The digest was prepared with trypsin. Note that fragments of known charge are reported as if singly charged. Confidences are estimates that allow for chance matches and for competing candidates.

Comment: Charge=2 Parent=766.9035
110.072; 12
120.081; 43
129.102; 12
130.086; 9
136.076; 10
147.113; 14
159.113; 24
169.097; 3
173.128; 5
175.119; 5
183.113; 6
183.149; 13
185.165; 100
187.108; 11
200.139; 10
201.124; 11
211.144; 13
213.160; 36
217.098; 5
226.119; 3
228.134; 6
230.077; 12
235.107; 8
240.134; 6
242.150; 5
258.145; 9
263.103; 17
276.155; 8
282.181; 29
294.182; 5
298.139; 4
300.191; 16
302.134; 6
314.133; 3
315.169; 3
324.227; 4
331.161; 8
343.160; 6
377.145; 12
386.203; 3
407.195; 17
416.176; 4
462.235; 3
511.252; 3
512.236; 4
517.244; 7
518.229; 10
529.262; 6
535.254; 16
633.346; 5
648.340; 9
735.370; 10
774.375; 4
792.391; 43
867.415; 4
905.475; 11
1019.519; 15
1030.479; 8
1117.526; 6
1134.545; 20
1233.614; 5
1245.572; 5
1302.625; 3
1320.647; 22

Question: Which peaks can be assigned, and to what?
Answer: 147.113 [y1]; 276.155 [y2]; 407.195 [y3]; 535.254 [y4]; 648.340 [y5]; 735.370 [y6]; 792.391 [y7]; 905.475 [y8]; 1019.519 [y9]; 1134.545 [y10]; 1233.614 [y11]; 1320.647 [y12]; 213.160 [b2]; 300.191 [b3]; 129.102 [y1-18]; 130.086 [y1-17]; 258.145 [y2-18]; 517.244 [y4-18]; 518.229 [y4-17]; 774.375 [y7-18]; 1117.526 [y10-17]; 1302.625 [y12-18]; 282.181 [b3-18]; 185.165 [a2]; 159.113 [int(SV-28)]; 169.097 [int(SV-18)]; 173.128 [int(IS-28)]; 183.113 [int(IS-18)]; 187.108 [int(SV)]; 200.139 [int(NL-28)]; 201.124 [int(IS)]; 228.134 [int(NL)]; 230.077 [int(DN)]; 242.150 [int(LQ)]; 302.134 [int(SVD)]; 343.160 [int(DNL)]; 386.203 [int(GSLQ)]; 416.176 [int(SVDN)]

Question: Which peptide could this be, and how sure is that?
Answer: VISVDNLGSLQMEK [very high]

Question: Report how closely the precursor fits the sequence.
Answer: Theory gives m/z 766.9031; the error is then +0.6 ppm.

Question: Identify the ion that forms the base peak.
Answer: m/z 185.165, ion a2, the first 2 residues (VI), charge 1+, minus CO.

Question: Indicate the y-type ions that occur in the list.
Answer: y1, y2, y3, y4, y5, y6, y7, y8, y9, y10, y11 and y12.

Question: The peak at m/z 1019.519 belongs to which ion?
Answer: The peak at m/z 1019.519 belongs to y9, i.e. the last 9 residues (NLGSLQMEK), charge 1+.